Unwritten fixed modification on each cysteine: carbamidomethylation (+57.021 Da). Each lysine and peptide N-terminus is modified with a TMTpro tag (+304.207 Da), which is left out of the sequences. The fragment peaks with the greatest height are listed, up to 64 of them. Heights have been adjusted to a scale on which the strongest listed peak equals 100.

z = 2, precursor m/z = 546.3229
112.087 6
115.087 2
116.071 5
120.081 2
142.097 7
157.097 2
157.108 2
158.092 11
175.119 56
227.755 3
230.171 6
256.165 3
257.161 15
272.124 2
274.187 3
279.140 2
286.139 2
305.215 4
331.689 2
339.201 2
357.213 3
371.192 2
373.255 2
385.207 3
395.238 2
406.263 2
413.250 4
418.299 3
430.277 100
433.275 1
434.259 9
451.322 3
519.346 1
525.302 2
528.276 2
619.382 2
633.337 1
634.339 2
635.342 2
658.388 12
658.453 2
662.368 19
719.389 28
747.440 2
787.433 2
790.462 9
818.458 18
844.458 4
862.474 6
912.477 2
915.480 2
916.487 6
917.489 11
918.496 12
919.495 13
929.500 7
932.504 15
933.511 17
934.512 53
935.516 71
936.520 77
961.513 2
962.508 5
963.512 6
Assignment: ELDGVVR [very likely, 95%]
Mods: only the fixed ones
Elemental formula: C41[13C]7H83N11[15N]2O15
Mass error: +0.5 ppm
Matched intensity: 46%
Protein: Zinc finger MYM-type protein 2 (ZMYM2, Q9UBW7)
Residues: 741-747
Organism: Homo sapiens
Stretches of unproven order: L2-D3
Peak assignments:
* 112.087 = R-NH3 immonium
* 157.097 = int GV
* 157.108 = y1-H2O+
* 158.092 = y1-NH3+
* 175.119 = y1+
* 256.165 = int GVV
* 257.161 = y2-NH3+
* 272.124 = int DGV
* 274.187 = y2+
* 286.139 = int LDG
* 305.215 = intact tag
* 371.192 = int DGVV
* 373.255 = y3+
* 385.207 = int LDGV
* 406.263 = a1+
* 413.250 = y4-NH3+
* 430.277 = y4+
* 434.259 = b1+
* 519.346 = a2+
* 528.276 = y5-NH3+
* 658.388 = y6+
* 662.368 = b3+
* 719.389 = b4+
* 790.462 = a5+
* 818.458 = b5+

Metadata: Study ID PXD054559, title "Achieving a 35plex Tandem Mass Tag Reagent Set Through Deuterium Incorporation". The biological material was derived from Homo sapiens. The sample was digested using trypsin. For these spectra the fragmentation method was HCD.